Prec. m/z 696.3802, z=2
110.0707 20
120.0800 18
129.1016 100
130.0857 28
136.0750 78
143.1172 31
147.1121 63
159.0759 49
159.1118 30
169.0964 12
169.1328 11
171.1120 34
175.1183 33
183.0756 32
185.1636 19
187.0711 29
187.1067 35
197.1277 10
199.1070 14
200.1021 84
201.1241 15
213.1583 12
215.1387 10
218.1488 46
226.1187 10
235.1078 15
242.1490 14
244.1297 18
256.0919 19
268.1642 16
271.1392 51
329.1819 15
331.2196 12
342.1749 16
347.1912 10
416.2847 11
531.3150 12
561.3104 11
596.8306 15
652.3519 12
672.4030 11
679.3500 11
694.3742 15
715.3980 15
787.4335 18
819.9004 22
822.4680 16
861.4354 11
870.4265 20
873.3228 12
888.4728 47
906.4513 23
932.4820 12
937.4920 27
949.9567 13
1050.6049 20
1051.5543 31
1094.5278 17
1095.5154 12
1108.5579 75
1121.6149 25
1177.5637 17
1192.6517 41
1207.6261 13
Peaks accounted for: y1-H2O = 129.1016, y1-NH3 = 130.0857, Imm-Y = 136.0750, y1 = 147.1121, b2-NH3 = 183.0756, b2 = 200.1021, y2-NH3 = 201.1241, y2 = 218.1488, b3 = 271.1392, y3-H2O = 329.1819, b4 = 342.1749, y3 = 347.1912, y5 = 531.3150, y10++ = 561.3104, y11++ = 596.8306, y12-NH3++ = 652.3519, y6 = 694.3742, y7 = 822.4680, b8 = 861.4354, b9 = 932.4820, y8 = 937.4920, y10 = 1121.6149, y11 = 1192.6517
Hits:
1. AQAALDKYAIEAK (confident, 99%)
Molecular formula: C62H102N16O20
Error: +0.2 ppm
Intensity explained: 46%
Measured neutral mass: 1390.746 Da
Stretches of unproven order: A1-Q2

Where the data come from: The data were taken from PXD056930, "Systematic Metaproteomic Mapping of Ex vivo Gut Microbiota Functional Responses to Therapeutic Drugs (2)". Sample details: organism: human gut metagenome; material: feces (ex vivo cultured gut microbiota). The digest was prepared with trypsin. The fragmentation method was HCD, and the measurements were made on Orbitrap Exploris 480.